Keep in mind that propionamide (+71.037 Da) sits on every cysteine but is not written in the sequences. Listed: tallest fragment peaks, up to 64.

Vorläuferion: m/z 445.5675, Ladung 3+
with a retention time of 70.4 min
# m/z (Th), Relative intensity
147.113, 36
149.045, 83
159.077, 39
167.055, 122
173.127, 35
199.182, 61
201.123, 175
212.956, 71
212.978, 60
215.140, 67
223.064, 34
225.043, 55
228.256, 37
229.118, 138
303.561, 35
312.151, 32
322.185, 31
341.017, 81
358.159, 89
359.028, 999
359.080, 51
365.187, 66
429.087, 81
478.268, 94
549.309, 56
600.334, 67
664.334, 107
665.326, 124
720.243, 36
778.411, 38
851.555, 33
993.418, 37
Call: DLEISIDALM[Oxidation]AK - very strong, 99%
Precursor error: +0.6 ppm | Backbone bonds with an ion: 7 of 11 | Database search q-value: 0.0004 | Protein match: Unconventional myosin-VI (MYO6, E1BPK6) | Residues: 873-884 | Taxon: Bos taurus | Order taken from the database: D1-L2, I4-I6, M10-A11
Peaks accounted for: 147.113 is y1; 201.123 is a2; 229.118 is b2; 358.159 is b3; 365.187 is y3; 478.268 is y4; 549.309 is y5; 600.334 is y6-CH4SO; 664.334 is y6

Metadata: The sample analysed here came from Bos taurus. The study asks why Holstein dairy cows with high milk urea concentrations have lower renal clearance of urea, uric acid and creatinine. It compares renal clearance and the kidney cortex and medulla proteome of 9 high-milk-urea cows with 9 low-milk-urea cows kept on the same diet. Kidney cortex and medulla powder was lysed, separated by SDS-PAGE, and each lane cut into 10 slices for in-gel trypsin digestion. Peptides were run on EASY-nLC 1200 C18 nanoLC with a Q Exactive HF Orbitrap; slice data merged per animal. Sample details: strain: German Holstein; material: kidney cortex and medulla; medium: total mixed ration, 15% crude protein. Enzyme used for proteolysis: trypsin. MS used: Q Exactive HF.